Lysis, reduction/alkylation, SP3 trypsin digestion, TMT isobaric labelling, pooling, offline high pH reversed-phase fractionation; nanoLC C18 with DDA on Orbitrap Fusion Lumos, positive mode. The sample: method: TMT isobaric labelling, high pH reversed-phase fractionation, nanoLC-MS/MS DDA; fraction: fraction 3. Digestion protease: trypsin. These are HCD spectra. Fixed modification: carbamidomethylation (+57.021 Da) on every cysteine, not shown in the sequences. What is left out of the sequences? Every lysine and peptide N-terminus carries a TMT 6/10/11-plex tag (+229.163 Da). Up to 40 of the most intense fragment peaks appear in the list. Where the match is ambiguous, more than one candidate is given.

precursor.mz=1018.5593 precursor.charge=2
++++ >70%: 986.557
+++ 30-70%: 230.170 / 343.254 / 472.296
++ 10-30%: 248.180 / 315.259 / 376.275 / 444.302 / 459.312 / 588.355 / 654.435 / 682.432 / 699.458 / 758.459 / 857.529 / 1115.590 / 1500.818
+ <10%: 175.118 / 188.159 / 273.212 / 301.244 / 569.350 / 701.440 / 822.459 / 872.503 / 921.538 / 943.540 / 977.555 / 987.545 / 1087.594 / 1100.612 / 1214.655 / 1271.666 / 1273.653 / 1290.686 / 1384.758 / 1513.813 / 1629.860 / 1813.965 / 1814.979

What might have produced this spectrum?
LEPIW(kyn)NEVGLEM(ox)K (90%)

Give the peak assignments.
m/z 376.275: y1
m/z 822.459: y5
m/z 921.538: y6
m/z 343.254: b1
m/z 472.296: b2
m/z 569.350: b3
m/z 682.432: b4
m/z 872.503: b5
m/z 986.557: b6
m/z 1115.590: b7
m/z 1214.655: b8
m/z 1271.666: b9
m/z 1384.758: b10
m/z 1513.813: b11
m/z 459.312: y2-CH4SO
m/z 588.355: y3-CH4SO
m/z 701.440: y4-CH4SO
m/z 758.459: y5-CH4SO
m/z 857.529: y6-CH4SO
m/z 1100.612: y8-CH4SO
m/z 1290.686: y9-CH4SO
m/z 1500.818: y11-CH4SO
m/z 1629.860: y12-CH4SO
m/z 315.259: a1
m/z 444.302: a2
m/z 654.435: a4
m/z 1087.594: a7
m/z 230.170: whole tag

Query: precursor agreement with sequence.
Error in ppm: -1.2 (calculated m/z 1018.5606).

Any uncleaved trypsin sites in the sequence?
Count: 0.